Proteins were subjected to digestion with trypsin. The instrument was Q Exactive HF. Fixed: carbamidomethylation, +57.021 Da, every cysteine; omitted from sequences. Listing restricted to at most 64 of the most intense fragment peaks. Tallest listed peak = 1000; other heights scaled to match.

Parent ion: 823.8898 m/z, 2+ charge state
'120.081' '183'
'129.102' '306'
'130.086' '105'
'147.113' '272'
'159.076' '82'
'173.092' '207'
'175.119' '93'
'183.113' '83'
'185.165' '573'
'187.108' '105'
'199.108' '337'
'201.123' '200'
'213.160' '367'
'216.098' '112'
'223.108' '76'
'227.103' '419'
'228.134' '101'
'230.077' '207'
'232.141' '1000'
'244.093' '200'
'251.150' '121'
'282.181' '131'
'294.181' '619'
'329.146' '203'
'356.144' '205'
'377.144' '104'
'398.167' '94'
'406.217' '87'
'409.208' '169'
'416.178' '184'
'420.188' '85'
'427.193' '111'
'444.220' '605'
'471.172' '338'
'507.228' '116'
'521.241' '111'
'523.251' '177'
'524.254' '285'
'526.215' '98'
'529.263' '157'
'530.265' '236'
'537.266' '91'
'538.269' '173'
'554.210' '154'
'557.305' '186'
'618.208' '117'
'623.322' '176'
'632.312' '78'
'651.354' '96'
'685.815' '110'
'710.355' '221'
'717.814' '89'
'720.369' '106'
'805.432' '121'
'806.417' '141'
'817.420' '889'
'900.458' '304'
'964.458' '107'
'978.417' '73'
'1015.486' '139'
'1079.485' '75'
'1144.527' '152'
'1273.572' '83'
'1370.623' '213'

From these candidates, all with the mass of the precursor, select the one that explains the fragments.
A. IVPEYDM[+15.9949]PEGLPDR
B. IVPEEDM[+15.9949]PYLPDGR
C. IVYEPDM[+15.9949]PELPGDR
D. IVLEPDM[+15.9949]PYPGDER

Option B. Series b and y, matched ions: 4 for A, 10 for B, 5 for C and 3 for D.

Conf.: almost certain
Assignments:
175.12  y1
232.14  y2
444.22  y4
557.31  y5
720.37  y6
817.42  y7
964.46  y8
1079.49  y9
717.81  y12^2
213.16  b2
427.19  y4-NH3
900.46  y8-CH4SO
1015.49  y9-CH4SO
1144.53  y10-CH4SO
1273.57  y11-CH4SO
1370.62  y12-CH4SO
685.82  y12-CH4SO^2
185.17  a2
356.14  int(PEE)
471.17  int(PEED)
521.24  int(M[+15.9949]PYL)
618.21  int(PEEDM[+15.9949])